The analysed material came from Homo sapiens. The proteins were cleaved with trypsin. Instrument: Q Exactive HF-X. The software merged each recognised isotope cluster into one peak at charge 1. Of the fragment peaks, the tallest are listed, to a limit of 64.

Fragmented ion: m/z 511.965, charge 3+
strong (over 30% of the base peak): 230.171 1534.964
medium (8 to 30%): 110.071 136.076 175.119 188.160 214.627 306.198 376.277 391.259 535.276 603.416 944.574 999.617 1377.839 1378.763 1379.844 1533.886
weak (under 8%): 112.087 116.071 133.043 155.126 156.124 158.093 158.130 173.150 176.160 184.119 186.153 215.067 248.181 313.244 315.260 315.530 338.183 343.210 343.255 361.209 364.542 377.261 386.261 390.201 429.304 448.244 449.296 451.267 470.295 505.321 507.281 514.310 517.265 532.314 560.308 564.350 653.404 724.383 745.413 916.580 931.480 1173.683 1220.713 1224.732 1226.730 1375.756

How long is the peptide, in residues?
Residue count: 10.

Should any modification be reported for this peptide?
Yes, the peptide carries a TMT 6/10/11-plex tag on the N-terminus and a TMT 6/10/11-plex tag on K9.

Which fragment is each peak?
175.119 -> y1, 603.416 -> y3, 999.617 -> y7, 1173.683 -> y9, 361.209 -> b1, 448.244 -> b2, 535.276 -> b3, 745.413 -> b5, 931.480 -> b7, 158.093 -> y1-NH3, 517.265 -> b3-H2O, 507.281 -> a3, 1533.886 -> prec, 112.087 -> R-NH3 immonium, 230.171 -> whole tag

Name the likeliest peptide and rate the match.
{"(tmt)-MSSPLADAK(tmt)R": "99%"}

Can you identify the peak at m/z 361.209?
At m/z 361.209 the ion is b1, which denotes the first residue (M), charge 1+.

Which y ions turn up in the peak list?
y1, y3, y7 and y9.